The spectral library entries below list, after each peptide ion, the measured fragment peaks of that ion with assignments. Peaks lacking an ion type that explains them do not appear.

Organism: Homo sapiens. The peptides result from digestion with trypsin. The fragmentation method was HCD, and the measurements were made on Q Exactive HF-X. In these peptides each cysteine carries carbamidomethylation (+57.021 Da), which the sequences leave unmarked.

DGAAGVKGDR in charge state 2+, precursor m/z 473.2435
[173.057,390] b2,
[175.120,855] y1,
[244.095,999] b3,
[347.172,353] y3,
[351.699,316] y7++,
[415.732,397] y9++,
[464.235,338] parent-H2O++,
[475.266,310] y4,
[631.359,357] y6
Confidence: near certain, 99%

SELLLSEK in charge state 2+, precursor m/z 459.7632
[102.055,104] imm E,
[129.103,587] y1-H2O,
[130.088,89] y1-NH3,
[147.113,196] y1,
[189.088,991] a2,
[199.181,214] LL-CO internal,
[217.083,999] b2,
[227.176,165] LL internal,
[258.148,116] y2-H2O,
[276.160,89] y2,
[330.166,240] b3,
[363.189,490] y3,
[443.245,125] b4,
[476.274,522] y4,
[589.360,502] y5,
[702.444,664] y6
Confidence: near certain, 99%

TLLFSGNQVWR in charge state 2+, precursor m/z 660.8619
[120.082,248] imm F,
[175.120,213] y1,
[187.145,922] a2,
[215.141,999] b2,
[233.166,191] LF-CO internal,
[261.161,135] LF internal,
[328.225,172] b3,
[361.201,132] y2,
[759.389,208] y6,
[846.425,586] y7,
[976.471,88] y8-NH3,
[993.500,603] y8,
[1106.571,389] y9
Confidence: near certain, 99%

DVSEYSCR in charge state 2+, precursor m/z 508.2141
[136.077,164] imm Y,
[175.120,274] y1,
[187.109,999] a2,
[189.089,103] SE-CO internal,
[215.104,239] b2,
[217.083,118] SE internal,
[284.127,45] b3-H2O,
[422.185,126] y3,
[585.250,352] y4,
[714.290,110] y5,
[801.323,581] y6
Confidence: near certain, 99%